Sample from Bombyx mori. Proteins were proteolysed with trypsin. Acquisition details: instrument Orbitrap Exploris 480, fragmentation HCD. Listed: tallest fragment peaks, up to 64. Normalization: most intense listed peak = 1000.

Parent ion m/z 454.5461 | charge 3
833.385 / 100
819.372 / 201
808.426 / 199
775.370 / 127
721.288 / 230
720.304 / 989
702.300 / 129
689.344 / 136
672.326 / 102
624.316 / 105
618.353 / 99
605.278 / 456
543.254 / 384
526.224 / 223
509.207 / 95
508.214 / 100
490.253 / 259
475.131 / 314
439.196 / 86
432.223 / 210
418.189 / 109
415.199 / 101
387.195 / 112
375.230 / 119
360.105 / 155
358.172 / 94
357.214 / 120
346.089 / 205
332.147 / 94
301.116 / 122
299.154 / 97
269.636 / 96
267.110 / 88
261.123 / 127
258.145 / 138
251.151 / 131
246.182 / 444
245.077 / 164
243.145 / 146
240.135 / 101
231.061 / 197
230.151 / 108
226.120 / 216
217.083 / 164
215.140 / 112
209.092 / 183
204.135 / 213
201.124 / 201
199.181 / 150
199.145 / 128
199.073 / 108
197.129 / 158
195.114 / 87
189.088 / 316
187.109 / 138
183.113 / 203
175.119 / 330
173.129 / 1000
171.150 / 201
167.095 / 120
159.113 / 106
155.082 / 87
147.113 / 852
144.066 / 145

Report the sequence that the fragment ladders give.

The precursor at m/z 454.5461 with charge 3+ has a neutral mass of 1360.616 Da.

y series read C-terminus first; origin at water plus a proton (19.018):
y1 147.113: +128.095 = K
y2 246.182: +99.069 = V
y3 375.230: +129.048 = E
y4 490.253: +115.023 = D
y5 605.278: +115.025 = D
y6 720.304: +115.026 = D
y7 819.372: +99.068 = V
Taking the last y ion from MH+ leaves 542.25 = unidentified residues

The b-ion series, read from the N-terminus, with a start of 1.007 (one proton):
b2 243.145: +242.138 = a gap consistent with E + L/I, or K + N
b3 358.172: +115.027 = D
b4 415.199: +57.027 = G
b5 543.254: +128.055 = Q

Sequence with mass gaps: [gap 242.138]DGQVDDDEVK.

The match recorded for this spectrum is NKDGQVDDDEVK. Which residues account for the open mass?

242.138 Da is NK, whose residues add up to 242.138.
Peptide mass: 1360.611 Da (calculated).

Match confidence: confident, 99%
Marked peaks:
147.113	y1
226.120	b2-NH3
243.145	b2
246.182	y2
301.116	int. DGQ
346.089	int. DDD
357.214	y3-H2O
358.172	b3
360.105	int. DDE
375.230	y3
415.199	b4
475.131	int. DDDE
490.253	y4
526.224	b5-NH3
543.254	b5
605.278	y5
624.316	b6-H2O
702.300	y6-H2O
720.304	y6
819.372	y7